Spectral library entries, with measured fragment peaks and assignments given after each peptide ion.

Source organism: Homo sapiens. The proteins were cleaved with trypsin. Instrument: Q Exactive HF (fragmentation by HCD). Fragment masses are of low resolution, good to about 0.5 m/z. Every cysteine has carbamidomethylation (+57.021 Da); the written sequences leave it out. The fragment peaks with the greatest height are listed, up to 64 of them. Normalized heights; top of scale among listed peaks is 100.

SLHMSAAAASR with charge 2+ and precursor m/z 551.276
120.29 4
129.08 15
130.18 7
147.21 18
159.13 7
173.18 16 a2
175.13 10 y1
193.08 15
199.18 19
219.14 36
221.17 5
230.21 10
234.18 9
235.21 4
239.23 5
240.20 7
241.16 6
247.10 21
248.12 19
251.20 5
258.16 5
267.18 6
269.13 23
287.25 16
295.13 5
304.14 15
305.18 83
316.11 4 y3-NH3
320.17 23 b3-H2O
333.22 5 y3
335.18 5
338.16 42 b3
339.21 5
360.22 8
377.15 5
386.23 4 y4-H2O
387.23 13 y4-NH3
404.20 26 y4
405.19 16
423.30 4
436.28 4
441.34 4 a4
442.35 8
451.35 48 y9^2
475.20 13 y5
485.28 4
487.26 8
498.28 4
507.53 5
515.17 4
516.27 10
533.24 24
534.14 4
546.26 17 y6
615.20 6 y7-H2O
633.29 89 y7
634.33 15 y7 iso1
746.36 5 y8-H2O
764.33 100 y8
765.33 18 y8 iso1
859.32 11
876.28 23
901.40 18 y9
989.41 4
Match confidence: 99%